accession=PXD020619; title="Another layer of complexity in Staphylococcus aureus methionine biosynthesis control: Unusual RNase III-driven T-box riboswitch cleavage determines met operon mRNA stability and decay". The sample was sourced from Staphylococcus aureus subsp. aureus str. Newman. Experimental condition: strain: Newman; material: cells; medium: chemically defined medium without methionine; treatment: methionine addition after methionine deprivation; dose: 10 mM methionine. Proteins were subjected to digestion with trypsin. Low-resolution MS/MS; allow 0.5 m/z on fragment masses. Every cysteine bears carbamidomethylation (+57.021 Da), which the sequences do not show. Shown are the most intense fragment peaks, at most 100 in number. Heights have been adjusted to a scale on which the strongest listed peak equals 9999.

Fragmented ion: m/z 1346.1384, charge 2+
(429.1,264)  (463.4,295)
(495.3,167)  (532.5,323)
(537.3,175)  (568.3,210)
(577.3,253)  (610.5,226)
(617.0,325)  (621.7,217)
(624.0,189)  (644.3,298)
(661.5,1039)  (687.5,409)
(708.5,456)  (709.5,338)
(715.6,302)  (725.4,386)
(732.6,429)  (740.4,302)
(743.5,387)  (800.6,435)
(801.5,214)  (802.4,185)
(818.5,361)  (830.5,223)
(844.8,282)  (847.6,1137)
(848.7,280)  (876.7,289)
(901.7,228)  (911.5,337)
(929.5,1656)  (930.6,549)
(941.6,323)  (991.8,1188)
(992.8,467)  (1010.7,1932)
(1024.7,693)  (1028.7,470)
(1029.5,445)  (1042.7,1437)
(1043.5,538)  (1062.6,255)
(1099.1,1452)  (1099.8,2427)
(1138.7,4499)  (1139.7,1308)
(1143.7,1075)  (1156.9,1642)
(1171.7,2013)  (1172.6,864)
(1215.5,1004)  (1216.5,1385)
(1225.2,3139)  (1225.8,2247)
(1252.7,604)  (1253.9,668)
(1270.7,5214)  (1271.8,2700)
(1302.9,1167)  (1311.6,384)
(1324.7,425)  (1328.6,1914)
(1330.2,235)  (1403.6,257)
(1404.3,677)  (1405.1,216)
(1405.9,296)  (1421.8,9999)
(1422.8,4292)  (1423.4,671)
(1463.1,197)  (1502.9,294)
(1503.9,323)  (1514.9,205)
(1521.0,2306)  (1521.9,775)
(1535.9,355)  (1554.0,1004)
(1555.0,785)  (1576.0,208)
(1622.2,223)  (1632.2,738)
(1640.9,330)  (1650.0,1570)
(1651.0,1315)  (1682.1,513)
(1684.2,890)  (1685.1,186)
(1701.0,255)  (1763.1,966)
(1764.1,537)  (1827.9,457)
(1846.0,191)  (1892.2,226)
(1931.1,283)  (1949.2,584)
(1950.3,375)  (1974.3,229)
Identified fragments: 661.5 [y6], 847.6 [y7], 1010.7 [y8], 1138.7 [y9], 1324.7 [y11], 1421.8 [y12], 1521.0 [y13], 1650.0 [y14], 1763.1 [y15], 1892.2 [y16], 1949.2 [y17], 1099.1 [y19 2+], 1156.9 [y20 2+], 1225.2 [y21 2+], 495.3 [b4], 743.5 [b6], 800.6 [b7], 929.5 [b8], 1042.7 [b9], 1171.7 [b10], 1270.7 [b11], 1554.0 [b14], 830.5 [y7-NH3], 1502.9 [y13-H2O], 1503.9 [y13-NH3], 1931.1 [y17-H2O], 1216.5 [y21-H2O 2+], 725.4 [b6-H2O], 911.5 [b8-H2O], 1024.7 [b9-H2O], 1252.7 [b11-H2O], 1535.9 [b14-H2O], 715.6 [a6], 1143.7 [a10], 801.5 [b7 isotope], 848.7 [y7 isotope], 930.6 [b8 isotope], 1043.5 [b9 isotope], 1139.7 [y9 isotope], 1172.6 [b10 isotope], 1271.8 [b11 isotope], 1422.8 [y12 isotope], 1521.9 [y13 isotope], 1555.0 [b14 isotope], 1651.0 [y14 isotope], 1764.1 [y15 isotope], 1950.3 [y17 isotope]
Likeliest peptide: IEHDTFGEIEVPADKYWGAQTER [99%]
PTMs: none
Chemical formula: C120H175N31O40
Matched intensity: 71%
Cleavages seen: 14 of 22
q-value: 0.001
Source protein: Fumarate hydratase class II (fumC, P64172)
Protein positions: 5-27
Observed mass: 2690.262 Da